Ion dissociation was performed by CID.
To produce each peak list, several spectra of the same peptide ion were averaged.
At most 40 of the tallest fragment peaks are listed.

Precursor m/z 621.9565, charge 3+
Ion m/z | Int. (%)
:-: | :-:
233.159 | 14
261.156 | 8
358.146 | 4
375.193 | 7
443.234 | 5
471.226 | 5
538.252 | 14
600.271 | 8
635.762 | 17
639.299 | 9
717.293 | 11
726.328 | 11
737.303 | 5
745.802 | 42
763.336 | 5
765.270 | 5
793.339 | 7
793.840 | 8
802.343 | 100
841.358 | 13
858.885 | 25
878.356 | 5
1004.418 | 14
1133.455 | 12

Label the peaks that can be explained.
375.19 y(3), 538.25 y(4), 639.30 y(5), 726.33 y(6), 841.36 y(7), 1004.42 y(8), 1133.46 y(9), 635.76 y(10)++, 717.29 y(11)++, 745.80 y(12)++, 802.34 y(13)++, 858.89 y(14)++, 261.16 b(2), 793.34 y(13)-H2O++, 233.16 a(2), 358.15 int(GYH), 471.23 int(LGYH), 793.84 y(13)-H2O++ isotope

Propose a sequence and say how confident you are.
FLLGYHEYDSTYAER
Confidence in the match: 0.99
Also possible: none

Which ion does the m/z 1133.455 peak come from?
Peak at m/z 1133.455, assigned y(9): the last 9 residues (EYDSTYAER), charge 1+.